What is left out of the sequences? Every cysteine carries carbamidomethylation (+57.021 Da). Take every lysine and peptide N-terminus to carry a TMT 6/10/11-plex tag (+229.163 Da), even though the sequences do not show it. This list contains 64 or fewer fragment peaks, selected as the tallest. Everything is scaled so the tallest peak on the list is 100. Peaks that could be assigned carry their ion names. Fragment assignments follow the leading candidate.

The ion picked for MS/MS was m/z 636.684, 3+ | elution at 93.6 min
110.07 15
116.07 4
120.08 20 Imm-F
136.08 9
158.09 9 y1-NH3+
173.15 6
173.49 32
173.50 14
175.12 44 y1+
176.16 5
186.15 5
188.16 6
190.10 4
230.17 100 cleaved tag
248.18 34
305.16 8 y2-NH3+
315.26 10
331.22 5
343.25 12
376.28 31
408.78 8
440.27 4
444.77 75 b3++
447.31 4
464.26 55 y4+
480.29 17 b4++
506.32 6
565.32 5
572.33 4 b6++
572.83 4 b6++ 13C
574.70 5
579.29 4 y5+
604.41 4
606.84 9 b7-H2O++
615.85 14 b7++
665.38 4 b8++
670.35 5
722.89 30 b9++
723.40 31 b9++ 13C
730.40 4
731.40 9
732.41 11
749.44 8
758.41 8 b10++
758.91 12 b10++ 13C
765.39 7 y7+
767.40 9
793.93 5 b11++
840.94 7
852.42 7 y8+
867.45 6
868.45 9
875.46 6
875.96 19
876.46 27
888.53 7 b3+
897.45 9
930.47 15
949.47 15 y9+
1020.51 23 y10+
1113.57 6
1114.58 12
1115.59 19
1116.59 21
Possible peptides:
#1 WKDAPSSVDAAFR	0.99
Intensity explained: 54% | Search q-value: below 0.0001 | Precursor neutral mass: 1907.030 Da | Stretches of unproven order: W1-D3

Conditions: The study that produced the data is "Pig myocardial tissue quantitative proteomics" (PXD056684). The sample was obtained from Sus scrofa domesticus. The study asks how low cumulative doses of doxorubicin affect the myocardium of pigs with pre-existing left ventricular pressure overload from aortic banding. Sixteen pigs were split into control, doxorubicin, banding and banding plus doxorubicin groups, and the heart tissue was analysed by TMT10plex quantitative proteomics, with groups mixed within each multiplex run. Experimental condition: strain: Large White; material: myocardial tissue. Protease: trypsin. Acquisition details: instrument Orbitrap Fusion, fragmentation HCD.